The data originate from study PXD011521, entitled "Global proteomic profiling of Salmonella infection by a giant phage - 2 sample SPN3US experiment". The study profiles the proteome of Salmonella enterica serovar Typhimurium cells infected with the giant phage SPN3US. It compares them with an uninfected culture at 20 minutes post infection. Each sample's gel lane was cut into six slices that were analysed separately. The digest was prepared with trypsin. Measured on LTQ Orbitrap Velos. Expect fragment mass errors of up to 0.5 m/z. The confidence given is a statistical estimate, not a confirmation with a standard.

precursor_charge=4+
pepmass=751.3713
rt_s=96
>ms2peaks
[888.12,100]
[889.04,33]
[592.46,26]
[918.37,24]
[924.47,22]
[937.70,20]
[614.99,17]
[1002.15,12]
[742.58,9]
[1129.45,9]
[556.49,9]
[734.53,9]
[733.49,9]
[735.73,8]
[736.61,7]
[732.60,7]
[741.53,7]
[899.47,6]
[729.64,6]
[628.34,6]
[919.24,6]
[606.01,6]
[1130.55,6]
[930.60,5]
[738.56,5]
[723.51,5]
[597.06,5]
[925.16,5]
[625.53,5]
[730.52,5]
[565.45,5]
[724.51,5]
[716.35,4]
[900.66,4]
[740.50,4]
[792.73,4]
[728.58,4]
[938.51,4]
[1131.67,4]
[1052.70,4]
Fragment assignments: y15^3 = 592.46, b12^2 = 614.99, b6 = 628.34, b7 = 741.53, y15^2 = 888.12, b9 = 899.47, b9 iso1 = 900.66, y16^2 = 937.70, y17^2 = 1002.15, y18^2 = 1052.70, b11 = 1129.45, b11 iso1 = 1130.55
Suggested sequence: TLAQDVLGTTQ(+0.98)VPYGDEVFDFGKPFEK
Reliability: low
Not ruled out: TLAQDVLGTTQVPYGDEVFDFGKPFEK via the M+1 peak (very low)
Either deamidation, or the instrument picked a heavier isotope.